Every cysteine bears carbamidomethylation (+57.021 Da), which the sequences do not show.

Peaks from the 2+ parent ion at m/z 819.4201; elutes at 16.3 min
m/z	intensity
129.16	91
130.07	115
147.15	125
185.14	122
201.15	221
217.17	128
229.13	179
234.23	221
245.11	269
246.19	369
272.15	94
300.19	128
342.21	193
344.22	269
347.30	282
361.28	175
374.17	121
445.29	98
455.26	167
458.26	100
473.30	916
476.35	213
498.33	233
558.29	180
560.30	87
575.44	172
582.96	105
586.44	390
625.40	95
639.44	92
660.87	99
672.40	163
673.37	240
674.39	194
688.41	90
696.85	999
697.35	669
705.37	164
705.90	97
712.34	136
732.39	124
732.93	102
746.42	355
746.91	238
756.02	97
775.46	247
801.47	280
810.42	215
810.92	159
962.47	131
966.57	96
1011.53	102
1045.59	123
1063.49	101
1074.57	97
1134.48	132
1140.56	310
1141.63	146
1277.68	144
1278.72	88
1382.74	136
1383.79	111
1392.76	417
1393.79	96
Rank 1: VEWTRPEIEHDVK, 99%
Modified residues: none; Formula: C73H112N20O23; Calculated mass: 1636.8209 Da; Intensity explained: 39%; Species: Nitrosopumilus maritimus; Observed mass: 1636.826 Da
Assignments:
y1 147.15
y2 246.19
y3 361.28
y4 498.33
y8 966.57
y11++ 705.37
b2 229.13
b5 672.40
b8 1011.53
b9 1140.56
b10 1277.68
b11 1392.76
b11++ 696.85
b12++ 746.42
y1-H2O 129.16
y1-NH3 130.07
y3-NH3 344.22
a2 201.15
p-H2O++ 810.42
b9 isotope 1141.63
b10 isotope 1278.72
b11 isotope 1393.79

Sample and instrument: Taxon: Nitrosopumilus maritimus SCM1. The sample: strain: SCM1; material: whole cells; medium: trace metal clean medium with 1 mM ammonia. Digested with trypsin. The mass spectrometer was Orbitrap Fusion. MS2 resolution: low (0.5 m/z tolerance).